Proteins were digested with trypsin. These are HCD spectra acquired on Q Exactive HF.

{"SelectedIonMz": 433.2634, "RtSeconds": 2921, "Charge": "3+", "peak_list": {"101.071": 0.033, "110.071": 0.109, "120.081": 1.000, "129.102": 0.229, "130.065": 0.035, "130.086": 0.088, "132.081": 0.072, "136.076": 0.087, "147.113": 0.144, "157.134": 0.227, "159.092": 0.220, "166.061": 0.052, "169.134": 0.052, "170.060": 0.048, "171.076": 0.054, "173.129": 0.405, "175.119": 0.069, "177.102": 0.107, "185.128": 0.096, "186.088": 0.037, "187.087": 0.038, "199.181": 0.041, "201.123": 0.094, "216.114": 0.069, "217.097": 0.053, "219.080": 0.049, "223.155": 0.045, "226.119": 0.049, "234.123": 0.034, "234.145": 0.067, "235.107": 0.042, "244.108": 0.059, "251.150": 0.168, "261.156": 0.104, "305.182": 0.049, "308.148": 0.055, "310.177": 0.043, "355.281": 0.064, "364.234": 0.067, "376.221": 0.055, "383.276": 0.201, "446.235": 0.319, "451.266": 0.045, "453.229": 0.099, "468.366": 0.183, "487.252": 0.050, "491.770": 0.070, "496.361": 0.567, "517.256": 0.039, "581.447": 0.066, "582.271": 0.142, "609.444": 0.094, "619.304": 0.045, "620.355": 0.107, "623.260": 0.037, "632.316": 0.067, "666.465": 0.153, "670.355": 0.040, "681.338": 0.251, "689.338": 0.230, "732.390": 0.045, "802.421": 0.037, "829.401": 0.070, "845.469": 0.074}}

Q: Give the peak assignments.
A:
496.361 → b_4
446.235 → y_4
689.338 → y_6
129.102 → y_1-H2O
159.092 → W immonium
383.276 → b_3
468.366 → a_4
666.465 → b_6
147.113 → y_1
261.156 → y_2
609.444 → b_5
130.086 → y_1-NH3
632.316 → y_5
581.447 → a_5
355.281 → a_3
308.148 → y_5-NH3++
802.421 → y_7
101.071 → Q immonium

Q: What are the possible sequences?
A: RIILLGWGQNK (firm)